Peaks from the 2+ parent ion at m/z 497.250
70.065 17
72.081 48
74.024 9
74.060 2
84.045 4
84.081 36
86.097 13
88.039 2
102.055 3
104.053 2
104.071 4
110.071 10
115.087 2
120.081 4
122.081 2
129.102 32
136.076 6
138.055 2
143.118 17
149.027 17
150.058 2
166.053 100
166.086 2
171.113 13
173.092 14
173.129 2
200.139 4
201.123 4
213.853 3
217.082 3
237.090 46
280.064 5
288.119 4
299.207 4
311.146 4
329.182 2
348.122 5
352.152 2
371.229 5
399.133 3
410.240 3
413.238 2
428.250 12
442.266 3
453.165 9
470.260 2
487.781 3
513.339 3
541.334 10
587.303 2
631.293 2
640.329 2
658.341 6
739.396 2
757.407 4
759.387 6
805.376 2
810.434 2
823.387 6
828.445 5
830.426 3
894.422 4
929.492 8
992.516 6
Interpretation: VAKEISEAM(+15.99) (very strong)
Mods: oxidation on M9; Formula: C41H72N10O16S; Matched intensity: 71%; Bond coverage: 7 of 8; Protein: Kinetochore-associated protein NSL1 homolog (NSL1, Q96IY1); Location: 180-188; Species: Homo sapiens; Measured neutral mass: 992.485 Da
Assigned peaks: y1 +M(+15.99) (166.053), y2 +A (237.090), y4 +SE (453.165), y7 +KEI (823.387), y8 +A (894.422), b2 +VA (171.113), b3 +K (299.207), b4 +E (428.250), b5 +I (541.334), b7 +SE (757.407), b8 +A (828.445), y2-CH4SO (173.092), y3-H2O (348.122), y6-CH4SO (631.293), y7-CH4SO (759.387), y7-H2O (805.376), y8-CH4SO (830.426), b4-H2O (410.240), b7-H2O (739.396), b8-H2O (810.434), a2 (143.118), a5 (513.339), int IS-CO (173.129), int AK (200.139), int IS (201.123), int SE (217.082), int SEA (288.119), int AKE (329.182), int KEI (371.229), int AKEI (442.266), imm. V (72.081), imm. E-H2O (84.045), imm. K-NH3 (84.081), imm. L/I (86.097), imm. E (102.055), imm. M (104.053)

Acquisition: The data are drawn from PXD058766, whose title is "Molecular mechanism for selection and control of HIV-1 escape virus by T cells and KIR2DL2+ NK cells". Species listed for the study: Homo sapiens and Human immunodeficiency virus 1. The sample: strain: CD4.221-C*12:02; material: B lymphoblastoid cells; treatment: HIV-1 NL4-3 PolV472A infection; genotype: virus Pol V472A mutant; time: 3 days post infection; extract: HLA class I peptides (W6/32 immunoprecipitation); fraction: odd fraction pool. The peptides were measured without protease digestion. Source instrument: Q Exactive HF.